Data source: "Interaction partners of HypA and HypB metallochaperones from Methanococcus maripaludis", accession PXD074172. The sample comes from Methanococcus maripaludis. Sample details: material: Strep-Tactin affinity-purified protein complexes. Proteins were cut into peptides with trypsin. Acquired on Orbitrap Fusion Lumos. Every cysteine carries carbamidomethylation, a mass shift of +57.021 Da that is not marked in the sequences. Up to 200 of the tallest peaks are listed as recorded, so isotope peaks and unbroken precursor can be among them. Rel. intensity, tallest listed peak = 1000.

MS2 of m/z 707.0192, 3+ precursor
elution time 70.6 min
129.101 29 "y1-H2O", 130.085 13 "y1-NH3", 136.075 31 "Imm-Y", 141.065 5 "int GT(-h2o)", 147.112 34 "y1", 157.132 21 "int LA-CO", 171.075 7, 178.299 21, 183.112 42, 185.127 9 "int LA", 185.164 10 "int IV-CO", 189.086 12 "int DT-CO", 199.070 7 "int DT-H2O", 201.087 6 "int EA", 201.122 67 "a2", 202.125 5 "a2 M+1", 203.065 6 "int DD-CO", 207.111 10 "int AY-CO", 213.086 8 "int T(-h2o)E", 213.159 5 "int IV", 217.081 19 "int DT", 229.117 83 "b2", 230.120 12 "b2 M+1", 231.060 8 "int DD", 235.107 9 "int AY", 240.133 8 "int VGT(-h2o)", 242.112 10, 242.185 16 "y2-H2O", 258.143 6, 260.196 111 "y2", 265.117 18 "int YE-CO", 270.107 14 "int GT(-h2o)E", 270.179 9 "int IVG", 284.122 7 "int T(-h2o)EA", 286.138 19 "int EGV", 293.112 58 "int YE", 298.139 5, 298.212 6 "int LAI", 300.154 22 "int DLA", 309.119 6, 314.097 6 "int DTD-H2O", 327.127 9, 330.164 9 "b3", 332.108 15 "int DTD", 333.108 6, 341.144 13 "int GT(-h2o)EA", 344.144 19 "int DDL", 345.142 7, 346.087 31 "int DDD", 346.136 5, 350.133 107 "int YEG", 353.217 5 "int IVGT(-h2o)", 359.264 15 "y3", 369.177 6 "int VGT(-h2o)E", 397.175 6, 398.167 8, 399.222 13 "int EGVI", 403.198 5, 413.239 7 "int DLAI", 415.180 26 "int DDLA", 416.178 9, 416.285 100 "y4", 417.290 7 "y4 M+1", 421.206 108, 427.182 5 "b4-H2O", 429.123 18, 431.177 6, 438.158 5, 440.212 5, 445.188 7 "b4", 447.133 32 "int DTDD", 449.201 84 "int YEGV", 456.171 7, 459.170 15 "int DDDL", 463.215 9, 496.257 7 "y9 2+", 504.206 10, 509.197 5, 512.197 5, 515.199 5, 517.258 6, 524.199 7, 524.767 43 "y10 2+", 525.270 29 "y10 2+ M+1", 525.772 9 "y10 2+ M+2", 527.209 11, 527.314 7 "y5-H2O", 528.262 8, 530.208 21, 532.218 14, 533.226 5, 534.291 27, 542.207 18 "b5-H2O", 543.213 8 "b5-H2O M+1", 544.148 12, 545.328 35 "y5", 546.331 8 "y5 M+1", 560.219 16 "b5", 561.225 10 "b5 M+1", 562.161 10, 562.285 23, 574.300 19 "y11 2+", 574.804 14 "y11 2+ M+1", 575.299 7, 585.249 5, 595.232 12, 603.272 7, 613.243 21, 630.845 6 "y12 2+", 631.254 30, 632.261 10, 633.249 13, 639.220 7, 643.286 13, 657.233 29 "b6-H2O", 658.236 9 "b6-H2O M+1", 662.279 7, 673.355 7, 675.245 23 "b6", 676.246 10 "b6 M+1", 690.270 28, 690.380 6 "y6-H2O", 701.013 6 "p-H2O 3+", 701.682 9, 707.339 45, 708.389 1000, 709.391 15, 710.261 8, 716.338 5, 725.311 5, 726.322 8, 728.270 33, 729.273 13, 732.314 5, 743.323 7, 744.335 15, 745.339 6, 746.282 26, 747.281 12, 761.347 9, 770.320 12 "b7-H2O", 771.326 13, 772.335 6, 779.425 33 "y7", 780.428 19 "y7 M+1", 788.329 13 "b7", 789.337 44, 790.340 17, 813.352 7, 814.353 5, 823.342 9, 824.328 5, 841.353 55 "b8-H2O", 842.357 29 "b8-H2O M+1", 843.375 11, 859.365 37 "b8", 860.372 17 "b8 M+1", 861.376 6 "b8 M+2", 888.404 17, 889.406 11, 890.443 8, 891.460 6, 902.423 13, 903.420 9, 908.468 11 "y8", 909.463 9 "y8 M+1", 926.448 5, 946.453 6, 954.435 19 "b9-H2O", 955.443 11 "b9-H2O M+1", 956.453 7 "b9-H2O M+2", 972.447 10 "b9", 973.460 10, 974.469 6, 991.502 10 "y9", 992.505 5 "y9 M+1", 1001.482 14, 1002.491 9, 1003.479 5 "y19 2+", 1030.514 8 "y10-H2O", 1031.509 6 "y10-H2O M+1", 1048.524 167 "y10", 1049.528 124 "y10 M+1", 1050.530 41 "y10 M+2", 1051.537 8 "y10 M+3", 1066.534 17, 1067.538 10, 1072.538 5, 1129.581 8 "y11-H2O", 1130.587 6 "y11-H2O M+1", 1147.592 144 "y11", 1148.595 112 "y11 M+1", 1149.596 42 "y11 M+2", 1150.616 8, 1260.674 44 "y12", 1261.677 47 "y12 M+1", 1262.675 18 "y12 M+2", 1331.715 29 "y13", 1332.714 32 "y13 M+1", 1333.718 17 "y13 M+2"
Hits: {"LDTDDDLAIVGT(-h2o)EAYEGVIK": 0.85}
Modifications: dehydration on T12
Mass error: -0.5 ppm
Bonds covered: 18 of 19
Measured neutral mass: 2118.036 Da
Order not fixed by the main ion series: A14-Y15